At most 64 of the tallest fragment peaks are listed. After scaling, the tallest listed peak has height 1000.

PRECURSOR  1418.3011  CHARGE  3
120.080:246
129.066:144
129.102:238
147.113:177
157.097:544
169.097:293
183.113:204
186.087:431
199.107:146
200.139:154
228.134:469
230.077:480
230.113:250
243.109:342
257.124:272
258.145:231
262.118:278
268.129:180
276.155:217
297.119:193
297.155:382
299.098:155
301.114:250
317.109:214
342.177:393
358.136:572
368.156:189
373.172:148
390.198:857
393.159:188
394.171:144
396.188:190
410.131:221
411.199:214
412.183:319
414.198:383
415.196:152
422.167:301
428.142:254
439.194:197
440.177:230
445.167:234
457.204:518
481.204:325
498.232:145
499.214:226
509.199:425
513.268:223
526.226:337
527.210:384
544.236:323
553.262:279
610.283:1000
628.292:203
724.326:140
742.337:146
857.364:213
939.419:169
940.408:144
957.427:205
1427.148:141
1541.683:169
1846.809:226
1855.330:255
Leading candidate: VGANDSPTSQVDNDNKYWITQGQAMFNLSNMLCGYNEK (confidence 85%); anything else (confidence 15%)
Modified residues: none | Formula: C181H274N50O63S3 | Matched intensity: 74% | Backbone bonds with an ion: 14 of 37 | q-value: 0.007 | Source protein: Cell envelope biogenesis protein OmpA (CLI71_03595, A0A2A6EGI4) | Taxon: Prevotella intermedia | Precursor neutral mass: 4251.881 Da
Fragment assignments:
m/z 120.080: imm F
m/z 129.066: int. GA
m/z 129.102: a2
m/z 147.113: y1
m/z 157.097: b2
m/z 186.087: int. AN
m/z 199.107: int. PT
m/z 200.139: a3
m/z 228.134: b3
m/z 230.077: int. ND
m/z 230.113: int. TQ
m/z 243.109: int. GAN
m/z 257.124: int. GQA
m/z 258.145: y2-H2O
m/z 262.118: int. FN
m/z 268.129: y4-H2O++
m/z 276.155: y2
m/z 299.098: int. NDS-H2O
m/z 301.114: int. AND
m/z 317.109: int. NDS
m/z 342.177: b4
m/z 358.136: int. GAND
m/z 373.172: y3-NH3
m/z 390.198: y3
m/z 393.159: int. MFN
m/z 414.198: int. PTSQ
m/z 415.196: int. TQGQ
m/z 439.194: b5-H2O
m/z 440.177: b5-NH3
m/z 457.204: b5
m/z 513.268: int. PTSQV
m/z 526.226: b6-H2O
m/z 527.210: b6-NH3
m/z 544.236: b6
m/z 553.262: y4
m/z 610.283: y5
m/z 628.292: int. PTSQVD
m/z 724.326: b8-H2O
m/z 742.337: b8
m/z 939.419: b10-H2O
m/z 940.408: b10-NH3
m/z 957.427: b10
m/z 1427.148: y24++
m/z 1541.683: y26++
m/z 1855.330: y32++

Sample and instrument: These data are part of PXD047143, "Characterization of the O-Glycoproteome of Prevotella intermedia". The biological source of the sample is Prevotella intermedia ATCC 25611 = DSM 20706. Sample details: strain: ATCC 25611. Proteolysis was carried out with trypsin. Tandem mass spectra were obtained on Orbitrap Fusion Lumos.